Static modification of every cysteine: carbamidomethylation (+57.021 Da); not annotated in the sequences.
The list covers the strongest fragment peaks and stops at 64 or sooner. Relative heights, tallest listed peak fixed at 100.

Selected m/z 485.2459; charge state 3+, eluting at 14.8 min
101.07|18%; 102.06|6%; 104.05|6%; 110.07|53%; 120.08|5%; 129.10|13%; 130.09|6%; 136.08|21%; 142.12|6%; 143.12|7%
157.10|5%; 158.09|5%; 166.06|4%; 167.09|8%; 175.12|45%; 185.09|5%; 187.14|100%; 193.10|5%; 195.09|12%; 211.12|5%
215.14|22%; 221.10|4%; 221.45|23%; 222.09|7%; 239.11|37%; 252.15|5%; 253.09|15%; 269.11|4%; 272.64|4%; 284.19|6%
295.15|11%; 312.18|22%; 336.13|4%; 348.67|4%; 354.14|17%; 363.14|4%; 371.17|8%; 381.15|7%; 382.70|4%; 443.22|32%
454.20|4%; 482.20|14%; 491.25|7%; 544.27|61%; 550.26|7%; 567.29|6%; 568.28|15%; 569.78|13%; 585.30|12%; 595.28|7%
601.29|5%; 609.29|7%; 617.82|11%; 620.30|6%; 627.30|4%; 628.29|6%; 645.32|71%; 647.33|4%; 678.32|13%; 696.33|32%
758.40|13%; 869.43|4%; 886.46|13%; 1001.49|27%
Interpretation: TLTHDQITTMHR
Match confidence: confident
PTMs: none
Formula: C60H100N20O20S
Intensity explained: 76%
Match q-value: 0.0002
Measured neutral mass: 1452.716 Da
Annotated peaks: Imm-Q = 101.07 | Imm-M = 104.05 | Imm-H = 110.07 | y1-NH3 = 158.09 | y1 = 175.12 | a2 = 187.14 | int(TH-CO) = 211.12 | b2 = 215.14 | int(TH-H2O) = 221.10 | int(TH) = 239.11 | int(HD) = 253.09 | int(MH) = 269.11 | y4 2+ = 272.64 | y2-NH3 = 295.15 | y2 = 312.18 | int(THD-H2O) = 336.13 | b6 2+ = 348.67 | int(THD) = 354.14 | int(HDQ) = 381.15 | y3 = 443.22 | int(THDQ) = 482.20 | y4 = 544.27 | b5-H2O = 550.26 | b5 = 568.28 | y9 2+ = 569.78 | y10 2+ = 620.30 | y5-H2O = 627.30 | y5-NH3 = 628.29 | y5 = 645.32 | b6-H2O = 678.32 | b6 = 696.33 | y6 = 758.40 | y7-NH3 = 869.43 | y7 = 886.46 | y8 = 1001.49

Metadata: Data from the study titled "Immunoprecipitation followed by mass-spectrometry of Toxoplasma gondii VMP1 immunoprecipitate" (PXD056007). Sample source (organism): Toxoplasma gondii RH. The sample: strain: RH TIR1; material: tachyzoites grown in human foreskin fibroblasts; genotype: VMP1 auxin-inducible degron, HA-tagged; treatment: no auxin (IAA); time: 48 h post-infection; extract: anti-HA immunoprecipitate. Peptides were produced with trypsin as the protease. The fragmentation method was HCD, and the measurements were made on Q Exactive HF.